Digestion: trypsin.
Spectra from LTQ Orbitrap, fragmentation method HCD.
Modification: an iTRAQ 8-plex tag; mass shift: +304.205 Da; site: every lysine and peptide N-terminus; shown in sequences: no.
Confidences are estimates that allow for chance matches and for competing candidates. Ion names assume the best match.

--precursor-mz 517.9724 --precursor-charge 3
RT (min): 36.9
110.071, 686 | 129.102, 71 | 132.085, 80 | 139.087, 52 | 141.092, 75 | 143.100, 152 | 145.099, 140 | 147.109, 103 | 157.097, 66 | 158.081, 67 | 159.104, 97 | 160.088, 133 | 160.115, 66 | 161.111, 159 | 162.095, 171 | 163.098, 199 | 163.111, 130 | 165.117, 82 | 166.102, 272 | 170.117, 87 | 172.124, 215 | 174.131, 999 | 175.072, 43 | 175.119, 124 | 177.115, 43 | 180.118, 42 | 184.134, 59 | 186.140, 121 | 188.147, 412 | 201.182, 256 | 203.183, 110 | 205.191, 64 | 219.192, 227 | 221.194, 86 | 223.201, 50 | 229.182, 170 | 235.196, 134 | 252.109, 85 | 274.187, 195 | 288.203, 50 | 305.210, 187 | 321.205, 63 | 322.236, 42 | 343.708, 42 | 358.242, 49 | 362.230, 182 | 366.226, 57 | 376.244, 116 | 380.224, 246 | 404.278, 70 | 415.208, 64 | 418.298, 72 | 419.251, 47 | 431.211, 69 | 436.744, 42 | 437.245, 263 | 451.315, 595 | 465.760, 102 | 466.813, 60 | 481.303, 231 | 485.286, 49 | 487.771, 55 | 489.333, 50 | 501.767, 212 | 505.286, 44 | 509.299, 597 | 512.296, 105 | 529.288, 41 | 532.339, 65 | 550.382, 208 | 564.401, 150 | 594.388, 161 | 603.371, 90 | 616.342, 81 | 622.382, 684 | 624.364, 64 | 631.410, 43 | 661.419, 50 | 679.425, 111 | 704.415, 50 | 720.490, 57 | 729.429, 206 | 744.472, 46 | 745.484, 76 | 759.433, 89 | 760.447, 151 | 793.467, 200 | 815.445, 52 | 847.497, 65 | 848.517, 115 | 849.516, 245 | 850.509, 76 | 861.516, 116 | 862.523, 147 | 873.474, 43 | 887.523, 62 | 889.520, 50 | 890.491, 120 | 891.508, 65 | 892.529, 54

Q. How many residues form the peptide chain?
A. Residues: 8.

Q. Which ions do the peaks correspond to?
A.
- y1 +K, 451.32
- y2 +V, 550.38
- y3 +E, 679.43
- y4 +N, 793.47
- y5(2+) +H, 465.76
- b1 +G, 362.23
- b2 +F, 509.30
- b3 +L, 622.38
- b4 +H, 759.43
- b4(2+), 380.22
- b5 +N, 873.47
- b5(2+), 437.25
- b6(2+) +E, 501.77
- y3-H2O, 661.42
- a2, 481.30
- a3, 594.39
- p-NH3(3+), 512.30
- imm(H), 110.07
- whole tag, 305.21

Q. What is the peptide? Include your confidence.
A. GFLHNEVK
ID confidence: 0.99

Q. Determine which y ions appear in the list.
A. y1, y2, y3, y4 and y5.

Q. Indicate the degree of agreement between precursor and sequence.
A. Since the calculated m/z is 517.9750, the error works out to -4.9 ppm.

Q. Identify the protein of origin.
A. Proteoglycan 4 (PRG4, G3MYM8), residues 1402 to 1409 (not unique: other genes encoding it, 2).

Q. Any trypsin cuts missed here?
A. Count: 0.